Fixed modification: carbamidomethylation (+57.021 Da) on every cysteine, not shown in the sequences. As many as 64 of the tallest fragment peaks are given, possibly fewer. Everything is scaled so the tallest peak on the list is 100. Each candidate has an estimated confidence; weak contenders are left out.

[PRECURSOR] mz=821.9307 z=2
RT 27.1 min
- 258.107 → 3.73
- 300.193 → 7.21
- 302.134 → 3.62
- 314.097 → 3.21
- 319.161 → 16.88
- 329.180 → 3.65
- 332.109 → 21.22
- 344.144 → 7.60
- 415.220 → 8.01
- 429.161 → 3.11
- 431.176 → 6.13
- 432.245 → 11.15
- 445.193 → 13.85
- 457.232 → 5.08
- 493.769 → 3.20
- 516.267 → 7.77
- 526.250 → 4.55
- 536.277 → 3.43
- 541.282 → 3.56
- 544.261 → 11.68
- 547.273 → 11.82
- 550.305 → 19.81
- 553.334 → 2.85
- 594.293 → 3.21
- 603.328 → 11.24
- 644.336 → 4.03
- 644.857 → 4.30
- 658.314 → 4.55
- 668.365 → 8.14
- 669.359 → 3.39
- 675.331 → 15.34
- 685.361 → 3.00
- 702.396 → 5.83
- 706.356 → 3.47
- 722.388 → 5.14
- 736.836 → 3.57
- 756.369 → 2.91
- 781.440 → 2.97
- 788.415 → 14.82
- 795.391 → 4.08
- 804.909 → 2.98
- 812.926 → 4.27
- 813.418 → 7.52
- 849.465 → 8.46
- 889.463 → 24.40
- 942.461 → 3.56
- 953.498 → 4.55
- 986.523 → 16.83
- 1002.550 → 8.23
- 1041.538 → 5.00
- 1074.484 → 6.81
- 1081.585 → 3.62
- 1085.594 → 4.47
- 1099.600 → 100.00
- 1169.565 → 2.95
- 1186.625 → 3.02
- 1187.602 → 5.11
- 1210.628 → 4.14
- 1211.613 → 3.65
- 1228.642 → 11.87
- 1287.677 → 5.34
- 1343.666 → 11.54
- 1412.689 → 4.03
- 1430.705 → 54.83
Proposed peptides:
1. LVSDEPLTLQDIGDK - 99%
Modified residues: none
Formula: C71H119N17O27
Intensity explained: 70%
From protein: RNA polymerase sigma factor (sigE, Q1D016)
Neutral mass: 1641.847 Da
Order not fixed by the main ion series: L1-V2, G13-K15
Marked peaks: 1099.600 is y(10), 1430.705 is y(13), 889.463 is y(8), 332.109 is internal SDE, 550.305 is y(10)++, 319.161 is y(3), 675.331 is y(6), 788.415 is y(7), 1228.642 is y(11), 547.273 is y(5), 544.261 is b(5), 1343.666 is y(12), 432.245 is y(4), 1002.550 is y(9), 668.365 is internal PLTLQD, 415.220 is b(4), 516.267 is a(5), 813.418 is prec-NH3++, 300.193 is b(3), 431.176 is internal VSDE, 526.250 is b(5)-H2O, 812.926 is prec-H2O++, 1210.628 is y(11)-H2O, 1412.689 is y(13)-H2O, 1211.613 is b(11), 1081.585 is y(10)-H2O, 302.134 is y(3)-NH3, 314.097 is internal SDE-H2O, 429.161 is internal SDEP, 553.334 is internal PLTLQ

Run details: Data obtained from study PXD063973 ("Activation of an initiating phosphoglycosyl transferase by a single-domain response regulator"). organism=Myxococcus xanthus DK 1622. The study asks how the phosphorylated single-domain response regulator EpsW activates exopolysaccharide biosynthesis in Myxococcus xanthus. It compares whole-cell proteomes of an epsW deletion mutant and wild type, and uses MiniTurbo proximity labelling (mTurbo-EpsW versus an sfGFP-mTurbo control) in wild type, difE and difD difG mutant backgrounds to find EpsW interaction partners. Experimental condition: strain: DK1622 background; material: cells. Digestion protease: trypsin. Run on Orbitrap Exploris 480, fragmented with HCD.